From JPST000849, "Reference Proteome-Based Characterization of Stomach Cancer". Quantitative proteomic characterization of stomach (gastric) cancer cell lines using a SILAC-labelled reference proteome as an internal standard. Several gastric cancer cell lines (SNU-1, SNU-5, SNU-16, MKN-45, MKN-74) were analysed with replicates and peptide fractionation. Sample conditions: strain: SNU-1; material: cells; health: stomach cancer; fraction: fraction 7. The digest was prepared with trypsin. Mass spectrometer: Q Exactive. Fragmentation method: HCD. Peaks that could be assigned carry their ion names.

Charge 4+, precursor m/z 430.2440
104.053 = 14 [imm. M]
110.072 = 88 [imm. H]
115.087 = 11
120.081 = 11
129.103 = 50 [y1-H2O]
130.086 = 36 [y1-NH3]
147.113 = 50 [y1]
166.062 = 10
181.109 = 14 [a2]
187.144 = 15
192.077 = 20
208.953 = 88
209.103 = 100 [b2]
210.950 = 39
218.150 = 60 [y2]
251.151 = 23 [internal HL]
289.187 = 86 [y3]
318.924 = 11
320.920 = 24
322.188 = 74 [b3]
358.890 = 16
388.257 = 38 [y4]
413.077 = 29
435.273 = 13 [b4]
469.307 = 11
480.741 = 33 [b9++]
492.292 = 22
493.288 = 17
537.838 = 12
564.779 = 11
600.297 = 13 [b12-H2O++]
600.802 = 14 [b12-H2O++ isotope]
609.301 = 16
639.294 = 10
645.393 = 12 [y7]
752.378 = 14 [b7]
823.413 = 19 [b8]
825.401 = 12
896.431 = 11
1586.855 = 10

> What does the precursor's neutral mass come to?
Using (m/z − 1.00728) × 4, the mass is 1716.947 Da.

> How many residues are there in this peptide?
The peptide is 17 residues long.

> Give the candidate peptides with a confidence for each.
AHLLADMAHISGLVAAK
Certainty: probable
Also possible: none found

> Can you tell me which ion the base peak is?
The identity of the m/z 209.103 peak is b2: the first 2 residues (AH), charge 1+.

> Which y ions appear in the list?
y1, y2, y3, y4 and y7.

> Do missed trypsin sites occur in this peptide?
No.

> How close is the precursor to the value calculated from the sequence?
The calculated value is m/z 430.2409, and the resulting error is +7.2 ppm.